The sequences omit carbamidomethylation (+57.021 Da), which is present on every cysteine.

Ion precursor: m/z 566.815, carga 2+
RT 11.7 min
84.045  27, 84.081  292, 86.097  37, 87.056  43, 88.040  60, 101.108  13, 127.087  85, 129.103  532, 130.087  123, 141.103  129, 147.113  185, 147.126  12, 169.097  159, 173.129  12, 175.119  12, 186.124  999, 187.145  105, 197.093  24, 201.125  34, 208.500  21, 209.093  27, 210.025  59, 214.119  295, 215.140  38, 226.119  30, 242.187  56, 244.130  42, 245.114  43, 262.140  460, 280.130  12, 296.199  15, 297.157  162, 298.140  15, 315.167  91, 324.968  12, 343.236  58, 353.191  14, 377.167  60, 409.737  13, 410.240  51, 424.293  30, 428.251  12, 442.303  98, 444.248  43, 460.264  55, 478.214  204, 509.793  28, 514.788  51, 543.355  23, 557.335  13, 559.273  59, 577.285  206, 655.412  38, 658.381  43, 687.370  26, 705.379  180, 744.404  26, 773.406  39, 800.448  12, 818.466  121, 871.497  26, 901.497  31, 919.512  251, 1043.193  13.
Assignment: NVTLKVTDDK, 99%
Elemental formula: C48H85N13O18; Calculated mass: 1131.6136 Da; Cleavages seen: 9 of 9; Neutral mass: 1131.615 Da; Specificity: one end was not made by the enzyme; Residues the ladder does not order: none
Peak identities: y1+ +K 147.113, y2+ +D 262.140, y3+ +D 377.167, y4+ +T 478.214, y5+ +V 577.285, y6+ +K 705.379, y6++ 353.191, y7+ +L 818.466, y7++ 409.737, y8+ +T 919.512, y8++ 460.264, y9++ +V 509.793, b2+ +NV 214.119, b3+ +T 315.167, b4+ +L 428.251, b6+ +KV 655.412, b8+ +TD 871.497, y1-H2O+ 129.103, y1-NH3+ 130.087, y2-H2O+ 244.130, y2-NH3+ 245.114, y5-H2O+ 559.273, y6-H2O+ 687.370, y7-H2O+ 800.448, y8-H2O+ 901.497, b2-NH3+ 197.093, b3-H2O+ 297.157, b3-NH3+ 298.140, b4-H2O+ 410.240, a1+ 87.056, a2+ 186.124, internal VT-CO 173.129, internal TL-CO 187.145, internal VT 201.125, internal TL 215.140, internal LK 242.187, internal TLK 343.236, internal VTLK 442.303, internal KVTD 444.248, imm K-NH3 84.081, imm L/I 86.097, imm D 88.040, imm K 101.108

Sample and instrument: The enzyme used for digestion was trypsin. MS instrument: Q Exactive HF | fragmentation: HCD.